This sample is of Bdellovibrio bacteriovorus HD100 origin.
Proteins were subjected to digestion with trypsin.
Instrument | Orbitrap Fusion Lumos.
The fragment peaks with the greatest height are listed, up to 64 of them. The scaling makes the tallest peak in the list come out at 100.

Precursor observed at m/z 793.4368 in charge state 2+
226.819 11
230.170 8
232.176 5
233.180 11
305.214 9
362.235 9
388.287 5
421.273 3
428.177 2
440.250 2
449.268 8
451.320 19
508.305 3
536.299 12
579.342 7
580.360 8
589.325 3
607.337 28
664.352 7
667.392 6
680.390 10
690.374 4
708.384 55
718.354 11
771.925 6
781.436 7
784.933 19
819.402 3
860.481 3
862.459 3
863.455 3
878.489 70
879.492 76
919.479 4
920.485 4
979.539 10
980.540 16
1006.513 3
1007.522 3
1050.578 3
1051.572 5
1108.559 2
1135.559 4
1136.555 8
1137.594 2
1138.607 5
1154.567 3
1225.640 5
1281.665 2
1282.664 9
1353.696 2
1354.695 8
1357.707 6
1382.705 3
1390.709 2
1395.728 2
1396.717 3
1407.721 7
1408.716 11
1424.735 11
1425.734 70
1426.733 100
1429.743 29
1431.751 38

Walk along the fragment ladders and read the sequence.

The precursor m/z of 793.4368 at charge 2+ translates to a neutral mass of 1584.859 Da.

y series read C-terminus first; origin at water plus a proton (19.018):
y1 451.320: +432.302 = K(+304.21)
y2 580.360: +129.040 = E
y3 667.392: +87.032 = S
y? 781.436: +114.044 = a gap consistent with N, or G + G
y? 878.489: +97.053 = P
y? 979.539: +101.050 = T
y? 1050.578: +71.039 = A
Gap between the last y ion and the whole peptide (MH+): 535.29 = a gap that may be C + Q, after taking off the terminal +304.21 (this step gives no order)

The b ions, taken from the N-terminus, build up from a proton (1.007):
b1 362.235: +361.228 = G with the terminal +304.21
b2 449.268: +87.033 = S
b3 536.299: +87.031 = S
b4 607.337: +71.038 = A
b5 708.384: +101.047 = T
b7 862.459: +154.075 = a gap that may be G + P (this step gives no order)
b8 919.479: +57.020 = G
b9 1006.513: +87.034 = S
b10 1135.559: +129.046 = E
Subtracting water and the last b ion from MH+: 432.30 = K(+304.21)

Between the cleavages of b 862.459 and y 781.436, by the precursor mass: 57.02 = G

The peptide assignment is (+304.21)-GSSATPGGSEK(+304.21), for which the calculated mass is 1584.860 Da.

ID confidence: 0.99
Labelled peaks: 451.32: y1, 580.36: y2, 667.39: y3, 781.44: y5, 878.49: y6, 979.54: y7, 1050.58: y8, 362.24: b1, 449.27: b2, 536.30: b3, 607.34: b4, 708.38: b5, 862.46: b7, 919.48: b8, 1006.51: b9, 1135.56: b10, 860.48: y6-H2O, 589.33: b4-H2O, 690.37: b5-H2O, 421.27: a2, 508.31: a3, 579.34: a4, 680.39: a5, 428.18: int. PGGSE, 305.21: intact tag, 863.46: b7 isotope, 879.49: y6 isotope, 920.49: b8 isotope, 1007.52: b9 isotope